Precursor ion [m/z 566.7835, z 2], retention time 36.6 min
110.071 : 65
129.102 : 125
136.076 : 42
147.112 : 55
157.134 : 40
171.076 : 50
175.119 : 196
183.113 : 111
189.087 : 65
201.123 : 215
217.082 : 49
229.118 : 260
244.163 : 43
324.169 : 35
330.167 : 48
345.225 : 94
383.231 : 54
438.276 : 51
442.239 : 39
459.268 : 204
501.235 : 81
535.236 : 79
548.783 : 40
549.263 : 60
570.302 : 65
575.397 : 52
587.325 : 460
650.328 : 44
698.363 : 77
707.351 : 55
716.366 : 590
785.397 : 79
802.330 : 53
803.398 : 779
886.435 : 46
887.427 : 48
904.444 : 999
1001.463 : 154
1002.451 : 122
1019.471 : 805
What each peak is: 175.119 = y1 | 345.225 = y3 | 459.268 = y4 | 587.325 = y5 | 716.366 = y6 | 803.398 = y7 | 904.444 = y8 | 1019.471 = y9 | 229.118 = b2 | 330.167 = b3 | 442.239 = y4-NH3 | 570.302 = y5-NH3 | 698.363 = y6-H2O | 785.397 = y7-H2O | 886.435 = y8-H2O | 887.427 = y8-NH3 | 1001.463 = y9-H2O | 1002.451 = y9-NH3 | 501.235 = y9-H2O++ | 201.123 = a2 | 171.076 = internal-TS-H2O | 189.087 = internal-TS | 217.082 = internal-DT
Interpretation: LDTSEQNGIR
Confidence: 99%
Molecular formula: C45H77N15O19 | Calculated monoisotopic mass: 1131.5520 Da | Precursor error: +0.4 ppm | Share of listed intensity explained: 85% | Bonds covered: 8 of 9 | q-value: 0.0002 | Source protein: Beta-glucuronidase (g.39279, A0A1B6FKQ2) | Position in protein: 73-82 | Observed mass: 1131.552 Da | Residues the ladder does not order: G8-I9

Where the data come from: Sample conditions: organism: Cuerna striata; material: spermatostyles (pooled from several males); extract: SDS-PAGE gel slice, in-gel tryptic digest; fraction: gel slice 3. The protease used was trypsin. The instrument used was Orbitrap Fusion Lumos.